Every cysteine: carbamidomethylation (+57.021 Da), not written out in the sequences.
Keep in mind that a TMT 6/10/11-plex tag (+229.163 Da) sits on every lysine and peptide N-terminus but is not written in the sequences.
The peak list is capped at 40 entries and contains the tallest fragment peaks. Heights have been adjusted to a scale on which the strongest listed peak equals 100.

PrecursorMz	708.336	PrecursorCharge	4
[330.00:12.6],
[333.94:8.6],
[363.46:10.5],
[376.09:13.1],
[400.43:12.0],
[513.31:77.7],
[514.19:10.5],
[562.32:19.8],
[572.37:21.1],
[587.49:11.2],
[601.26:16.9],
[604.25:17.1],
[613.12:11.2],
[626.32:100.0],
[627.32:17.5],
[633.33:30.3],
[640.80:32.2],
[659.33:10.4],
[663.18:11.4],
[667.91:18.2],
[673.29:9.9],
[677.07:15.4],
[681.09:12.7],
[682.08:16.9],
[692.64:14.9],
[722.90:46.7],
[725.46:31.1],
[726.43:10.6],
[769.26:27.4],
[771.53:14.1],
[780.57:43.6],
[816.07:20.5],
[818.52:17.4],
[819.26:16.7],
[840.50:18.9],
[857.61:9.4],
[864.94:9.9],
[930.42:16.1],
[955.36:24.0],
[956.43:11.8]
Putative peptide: VAILVDDM(+15.99)ADT(+79.97)CGTICHAADK
Confidence: moderate, 80%
Alternative assignments: VAILVDDM(+15.99)ADTCGT(+79.97)ICHAADK (very weak, 20%)
Localization is not certain.
Peak assignments (top candidate):
b4: 626.32
b3: 513.31
y11-H3PO4^2+: 722.90
y12-H3PO4^2+: 780.57
b5: 725.46
y4: 633.33
y13-H3PO4^2+: 816.07
y3: 562.32
b6: 840.50
b4 13C: 627.32
y9^2+: 601.26
y6: 930.42
y1: 376.09
b5 13C: 726.43
b3 13C: 514.19
y13^2+: 864.94

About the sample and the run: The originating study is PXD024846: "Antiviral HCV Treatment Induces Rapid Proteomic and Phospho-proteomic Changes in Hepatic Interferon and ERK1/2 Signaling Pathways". Sampled organism(s): Homo sapiens. Conditions of this sample: material: liver biopsy; clinical group: chronic hepatitis C virus infection; treatment: before and after direct-acting antiviral therapy mixed in TMT plex. Instrument used: Orbitrap Fusion. Expect fragment mass errors of up to 0.5 m/z.